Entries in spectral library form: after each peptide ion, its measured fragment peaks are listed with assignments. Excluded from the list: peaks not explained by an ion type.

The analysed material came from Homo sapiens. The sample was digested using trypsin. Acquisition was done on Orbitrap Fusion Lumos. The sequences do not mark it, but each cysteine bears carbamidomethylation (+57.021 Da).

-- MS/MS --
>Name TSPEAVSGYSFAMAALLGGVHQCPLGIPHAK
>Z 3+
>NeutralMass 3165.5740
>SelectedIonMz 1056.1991
#m/z	Abundance %	Annotation
161.092	6	a2
189.087	4	b2
218.150	4	y2
244.129	6	internal VSG
268.128	4	b3-H2O
274.122	4	internal AMA
296.123	4	internal SPE-H2O
298.140	100	internal PEA
306.158	4	internal PHA
314.135	8	internal SPE
315.167	5	internal AVSG
355.209	10	y3
385.171	12	internal SPEA
397.175	4	b4-H2O
397.207	31	internal PEAV
415.183	5	b4
434.253	9	y4-H2O
452.261	98	y4
468.209	12	b5-H2O
484.240	10	internal PEAVS
486.219	13	b5
541.265	4	internal PEAVSG
565.349	4	y5
567.277	11	b6-H2O
585.290	11	b6
622.367	8	y6
629.330	5	y11^2
629.831	5	y11^2 M+1
735.888	4	y14^2
832.507	14	y8
884.496	3	y17^2
884.990	5	y17^2 M+1
920.003	8	y18^2
985.527	6	y19^2
986.034	8	y19^2 M+1
992.534	10	y9
1021.048	7	y20^2
1103.567	4	y10-NH3
1120.591	7	y10
1138.099	12	y22^2
1219.623	6	y23^2
1220.132	9	y23^2 M+1
1239.634	3	y24-NH3^2
1248.141	10	y24^2
1248.639	27	y24^2 M+1
1257.654	16	y11
1282.662	3	y25-H2O^2
1291.654	24	y25^2
1292.156	52	y25^2 M+1
1341.184	6	y26^2
1376.704	3	y27^2
1377.217	9	y27^2 M+1
1413.739	4	y13
1414.739	5	y13 M+1
1470.762	22	y14
1471.766	24	y14 M+1
1489.756	3	y29^2
1583.849	11	y15
1696.932	6	y16
1767.967	6	y17
1839.003	6	y18
Chance of being right: 99%

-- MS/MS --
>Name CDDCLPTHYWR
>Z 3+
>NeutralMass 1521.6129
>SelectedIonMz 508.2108
#m/z	Abundance %	Annotation
110.071	16	imm H
133.043	24	a1
175.119	13	y1
276.065	22	b2
331.163	33	y4^2
381.688	16	y5^2
391.093	31	b3
430.215	45	y6^2
499.234	12	internal PTHY
502.542	15	precursor-NH3^3
524.263	41	y3
624.285	17	y9^2
661.321	17	y4
762.370	24	y5
859.423	100	y6
Chance of being right: 99%